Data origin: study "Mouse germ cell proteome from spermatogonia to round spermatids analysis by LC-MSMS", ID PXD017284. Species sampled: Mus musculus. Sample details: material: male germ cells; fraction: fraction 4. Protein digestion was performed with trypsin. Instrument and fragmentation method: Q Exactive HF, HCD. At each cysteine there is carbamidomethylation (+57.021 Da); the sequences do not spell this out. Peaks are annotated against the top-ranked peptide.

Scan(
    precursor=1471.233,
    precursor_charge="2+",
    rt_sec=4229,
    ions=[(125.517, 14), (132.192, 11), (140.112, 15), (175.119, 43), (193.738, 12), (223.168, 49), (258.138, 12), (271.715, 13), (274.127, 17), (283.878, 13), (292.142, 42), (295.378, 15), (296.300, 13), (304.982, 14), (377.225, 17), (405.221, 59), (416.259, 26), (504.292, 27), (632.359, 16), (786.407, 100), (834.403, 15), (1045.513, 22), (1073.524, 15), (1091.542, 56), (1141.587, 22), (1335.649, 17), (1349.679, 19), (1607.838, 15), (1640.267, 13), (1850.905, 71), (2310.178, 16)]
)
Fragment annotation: 175.119 y1 | 416.259 y3 | 786.407 y7 | 1141.587 y11 | 1349.679 y13 | 1850.905 y17 | 292.142 b3 | 405.221 b4 | 504.292 b5 | 632.359 b6 | 834.403 b8 | 1091.542 b11 | 1335.649 b13 | 1045.513 y20-H2O²⁺ | 274.127 b3-H2O | 1073.524 b11-H2O | 377.225 a4
ID: GPHLVQSDGTVPFWAHAGNAIPSADQIR (very likely, 90%)
Modifications: none; Chemical formula: C131H197N39O39; Theoretical neutral mass: 2940.4631 Da; Explained intensity: 72%; Bond coverage: 12 of 27; Protein: Protein ERGIC-53 (Lman1, Q9D0F3); Protein positions: 62-89; Organism: Mus musculus; Observed mass: 2940.451 Da; Stretches of unproven order: G1-H3, S7-D8, G9-V11, P12-F13, W14-A15, H16-A17, G18-I21, P22-D25, Q26-I27